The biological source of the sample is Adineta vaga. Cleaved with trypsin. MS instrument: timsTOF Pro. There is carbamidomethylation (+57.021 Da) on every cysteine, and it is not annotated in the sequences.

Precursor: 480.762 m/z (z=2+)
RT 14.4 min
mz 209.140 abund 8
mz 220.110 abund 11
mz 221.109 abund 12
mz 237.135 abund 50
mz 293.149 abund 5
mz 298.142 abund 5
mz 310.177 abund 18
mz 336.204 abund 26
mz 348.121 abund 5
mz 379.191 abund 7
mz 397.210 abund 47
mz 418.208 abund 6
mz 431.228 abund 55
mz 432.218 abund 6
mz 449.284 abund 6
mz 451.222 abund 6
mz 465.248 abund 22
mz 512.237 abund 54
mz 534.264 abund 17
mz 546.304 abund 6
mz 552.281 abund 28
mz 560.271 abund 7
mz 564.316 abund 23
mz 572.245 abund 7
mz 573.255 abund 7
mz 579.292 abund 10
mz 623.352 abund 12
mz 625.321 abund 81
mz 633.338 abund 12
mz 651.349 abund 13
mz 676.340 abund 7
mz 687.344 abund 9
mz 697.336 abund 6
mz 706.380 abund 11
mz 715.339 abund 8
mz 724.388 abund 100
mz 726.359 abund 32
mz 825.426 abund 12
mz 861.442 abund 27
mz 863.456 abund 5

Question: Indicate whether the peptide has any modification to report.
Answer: No modification to report.

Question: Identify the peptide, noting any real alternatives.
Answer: VHVIDSYK (very high)

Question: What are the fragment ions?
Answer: 724.388 [y6], 625.321 [y5], 431.228 [y7^2], 512.237 [y4], 237.135 [b2], 397.210 [y3], 861.442 [y7], 336.204 [b3], 564.316 [b5], 465.248 [int(HVID)], 310.177 [y2], 651.349 [b6], 623.352 [a6], 633.338 [b6-H2O], 706.380 [y6-H2O], 209.140 [a2], 449.284 [b4], 546.304 [b5-H2O], 293.149 [y2-NH3]

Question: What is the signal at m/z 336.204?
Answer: That peak, m/z 336.204, is b3: the first 3 residues (VHV), charge 1+.